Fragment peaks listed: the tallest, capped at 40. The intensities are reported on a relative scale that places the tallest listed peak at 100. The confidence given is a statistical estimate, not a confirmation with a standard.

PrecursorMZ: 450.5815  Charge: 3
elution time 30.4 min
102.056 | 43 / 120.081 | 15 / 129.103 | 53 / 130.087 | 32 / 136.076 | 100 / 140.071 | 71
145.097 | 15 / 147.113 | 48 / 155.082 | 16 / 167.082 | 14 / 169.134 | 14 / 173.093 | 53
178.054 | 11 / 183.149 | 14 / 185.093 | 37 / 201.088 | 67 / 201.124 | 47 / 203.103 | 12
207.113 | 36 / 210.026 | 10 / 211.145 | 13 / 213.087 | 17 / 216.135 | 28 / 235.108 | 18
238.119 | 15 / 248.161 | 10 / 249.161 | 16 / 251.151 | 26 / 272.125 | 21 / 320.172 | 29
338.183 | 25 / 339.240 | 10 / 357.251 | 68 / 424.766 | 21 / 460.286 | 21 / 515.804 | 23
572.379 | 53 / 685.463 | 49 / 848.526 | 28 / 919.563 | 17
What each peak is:
* 147.113 = y1
* 357.251 = y3
* 572.379 = y5
* 685.463 = y6
* 848.526 = y7
* 424.766 = y7++
* 919.563 = y8
* 460.286 = y8++
* 129.103 = y1-H2O
* 130.087 = y1-NH3
* 339.240 = y3-H2O
* 515.804 = y9-H2O++
* 213.087 = b2-H2O
* 102.056 = a1
* 203.103 = a2
* 145.097 = int(TA-CO)
* 155.082 = int(TA-H2O)
* 173.093 = int(TA)
* 183.149 = int(PI-CO)
* 201.088 = int(AE)
* 201.124 = int(LS)
* 207.113 = int(AY-CO)
* 211.145 = int(PI)
* 216.135 = int(SK)
* 235.108 = int(AY)
* 272.125 = int(AEA)
* 136.076 = immonium Y
What it could be:
1. ETAEAYLSKPIK - high, 99%
Modified residues: none; Chemical formula: C61H100N14O20; Precursor error: -0.9 ppm; Matched intensity: 76%; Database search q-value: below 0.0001; Taxon: Gibberella zeae

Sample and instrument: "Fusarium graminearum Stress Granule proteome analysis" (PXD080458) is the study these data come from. Sample from Fusarium graminearum. Conditions of this sample: extract: stress granule-enriched fraction. The peptides come from proteins digested with trypsin. The peptides were measured on Q Exactive.